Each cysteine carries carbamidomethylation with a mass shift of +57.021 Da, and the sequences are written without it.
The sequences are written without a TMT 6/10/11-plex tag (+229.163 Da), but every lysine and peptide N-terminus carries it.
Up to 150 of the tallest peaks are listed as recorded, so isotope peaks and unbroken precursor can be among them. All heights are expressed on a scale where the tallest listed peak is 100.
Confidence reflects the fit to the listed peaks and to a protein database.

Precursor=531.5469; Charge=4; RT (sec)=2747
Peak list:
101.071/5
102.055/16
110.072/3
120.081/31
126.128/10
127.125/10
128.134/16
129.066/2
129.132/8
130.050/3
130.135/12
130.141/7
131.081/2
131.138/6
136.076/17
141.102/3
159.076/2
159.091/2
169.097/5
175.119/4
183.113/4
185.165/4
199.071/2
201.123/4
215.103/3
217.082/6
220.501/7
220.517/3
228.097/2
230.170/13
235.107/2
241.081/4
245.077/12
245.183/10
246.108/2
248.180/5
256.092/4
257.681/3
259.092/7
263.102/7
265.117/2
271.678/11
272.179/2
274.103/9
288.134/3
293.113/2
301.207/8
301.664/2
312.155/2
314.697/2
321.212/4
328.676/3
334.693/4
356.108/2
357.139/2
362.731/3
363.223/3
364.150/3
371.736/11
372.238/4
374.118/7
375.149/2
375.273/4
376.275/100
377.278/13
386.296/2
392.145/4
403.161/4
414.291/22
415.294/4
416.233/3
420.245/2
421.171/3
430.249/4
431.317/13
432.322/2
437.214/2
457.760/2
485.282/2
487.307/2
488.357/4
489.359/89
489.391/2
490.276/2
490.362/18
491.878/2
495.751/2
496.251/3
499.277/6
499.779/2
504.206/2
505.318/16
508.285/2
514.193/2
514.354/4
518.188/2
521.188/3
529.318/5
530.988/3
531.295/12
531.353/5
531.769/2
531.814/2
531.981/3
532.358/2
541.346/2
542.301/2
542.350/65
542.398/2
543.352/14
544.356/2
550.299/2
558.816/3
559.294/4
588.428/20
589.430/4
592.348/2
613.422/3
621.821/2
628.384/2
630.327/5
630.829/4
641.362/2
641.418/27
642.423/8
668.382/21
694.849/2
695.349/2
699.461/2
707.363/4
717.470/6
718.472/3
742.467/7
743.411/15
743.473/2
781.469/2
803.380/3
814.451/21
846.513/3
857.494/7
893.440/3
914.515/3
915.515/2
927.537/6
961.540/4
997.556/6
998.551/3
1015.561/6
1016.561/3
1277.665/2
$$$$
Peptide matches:
1) ALQVTDGTFDEEVLK (99%)
Elemental formula: C89[13C]8H157N19[15N]2O31 | Intensity explained: 66% | Bonds covered: 14 of 14 | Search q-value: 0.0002 | Protein match: Thioredoxin (trxA, A0A6P1ZII2) | Protein's organism: Oceanidesulfovibrio marinus | Precursor neutral mass: 2122.158 Da
Annotation: 101.071 Imm-Q; 102.055 Imm-E; 120.081 Imm-F; 126.128 reporter ion; 127.125 reporter ion; 128.134 reporter ion; 129.132 reporter ion; 130.135 reporter ion; 130.141 reporter ion; 131.081 int. GT-CO; 131.138 reporter ion; 159.076 int. GT; 183.113 int. VT-H2O; 199.071 int. TD-H2O; 201.123 int. VT; 217.082 int. TD; 230.170 whole tag; 235.107 int. FD-CO; 241.081 int. EE-H2O; 245.077 int. DE; 245.183 y2 2+; 256.092 int. TDG-H2O; 259.092 int. EE; 263.102 int. FD; 274.103 int. TDG; 301.207 b1; 356.108 int. DEE-H2O; 364.150 int. TFD; 374.118 int. DEE; 375.149 int. TDGT; 376.275 y1; 377.278 y1 iso1; 386.296 a2; 392.145 int. FDE; 414.291 b2; 415.294 b2 iso1; 421.171 int. DGTF; 489.359 y2; 490.362 y2 iso1; 514.354 a3; 521.188 int. FDEE; 542.350 b3; 543.352 b3 iso1; 544.356 b3 iso2; 588.428 y3; 589.430 y3 iso1; 613.422 a4; 641.418 b4; 642.423 b4 iso1; 699.461 y4-H2O; 717.470 y4; 718.472 y4 iso1; 742.467 b5; 743.473 b5 iso1; 846.513 y5; 857.494 b6; 914.515 b7; 915.515 b7 iso1; 961.540 y6; 997.556 b8-H2O; 998.551 b8-H2O iso1; 1015.561 b8; 1016.561 b8 iso1; 1277.665 b10
Probably co-isolated: ADIVDAIYEK (3+, m/z 532.31): 416.233 b2; 505.318 y2; 529.318 b3; 628.384 b4; 668.382 y3; 743.411 b5; 781.469 y4; 814.451 b6; 927.537 b7

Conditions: Source species: Oceanidesulfovibrio marinus. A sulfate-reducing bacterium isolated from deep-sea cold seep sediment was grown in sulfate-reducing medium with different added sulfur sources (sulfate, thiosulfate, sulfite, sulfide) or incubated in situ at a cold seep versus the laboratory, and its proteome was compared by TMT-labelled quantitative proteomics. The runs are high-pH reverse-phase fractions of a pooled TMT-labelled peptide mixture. Sample details: run type: fraction series; strain: CS1; material: cells. For digestion, trypsin was used. MS/MS on Q Exactive Plus, fragmentation by HCD.